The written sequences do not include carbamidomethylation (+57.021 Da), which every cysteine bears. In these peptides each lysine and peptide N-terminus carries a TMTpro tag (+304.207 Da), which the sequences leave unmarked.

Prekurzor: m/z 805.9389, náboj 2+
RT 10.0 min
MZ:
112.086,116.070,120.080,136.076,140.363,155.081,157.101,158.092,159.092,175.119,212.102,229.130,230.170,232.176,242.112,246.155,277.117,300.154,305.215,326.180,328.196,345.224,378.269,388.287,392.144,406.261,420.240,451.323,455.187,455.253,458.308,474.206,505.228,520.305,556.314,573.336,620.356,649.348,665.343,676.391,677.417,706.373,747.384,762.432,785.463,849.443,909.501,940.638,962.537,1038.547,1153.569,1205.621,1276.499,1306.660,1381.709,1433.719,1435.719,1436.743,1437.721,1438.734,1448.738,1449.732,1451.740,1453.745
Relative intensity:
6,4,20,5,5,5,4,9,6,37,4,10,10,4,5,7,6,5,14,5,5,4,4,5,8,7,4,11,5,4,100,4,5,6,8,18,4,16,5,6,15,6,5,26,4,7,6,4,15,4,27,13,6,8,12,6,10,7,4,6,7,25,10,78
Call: TGGELFEDIVAR (secure, 99%)
Modifications: only the fixed ones
Calculated mass: 1609.8636 Da
Explained intensity: 55%
Backbone bonds with an ion: 10 of 11
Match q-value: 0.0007
Specificity: one end was not made by the enzyme
Labelled peaks: R-NH3 immonium (112.086), F immonium (120.080), y(1)-NH3 (158.092), y(1) (175.119), y(2)-NH3 (229.130), y(2) (246.155), internal-FE (277.117), internal-GEL (300.154), intact tag (305.215), y(3)-NH3 (328.196), y(3) (345.224), a(1) (378.269), internal-FED (392.144), b(1) (406.261), y(4) (458.308), internal-LFED (505.228), b(3) (520.305), y(5)-NH3 (556.314), y(5) (573.336), b(4) (649.348), b(5) (762.432), y(7) (849.443), b(6) (909.501), y(8) (962.537), b(7) (1038.547), b(8) (1153.569), y(11) (1205.621)

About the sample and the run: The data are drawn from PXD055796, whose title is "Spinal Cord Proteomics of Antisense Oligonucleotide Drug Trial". Sample organism: Homo sapiens. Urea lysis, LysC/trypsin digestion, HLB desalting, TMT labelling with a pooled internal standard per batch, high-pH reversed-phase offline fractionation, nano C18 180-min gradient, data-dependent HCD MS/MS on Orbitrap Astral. The sample: run type: fraction series; material: spinal cord tissue; extract: high-pH reversed-phase peptide fraction; fraction: 62. Digestion enzyme: trypsin. The fragmentation method was HCD, and the measurements were made on Orbitrap Astral.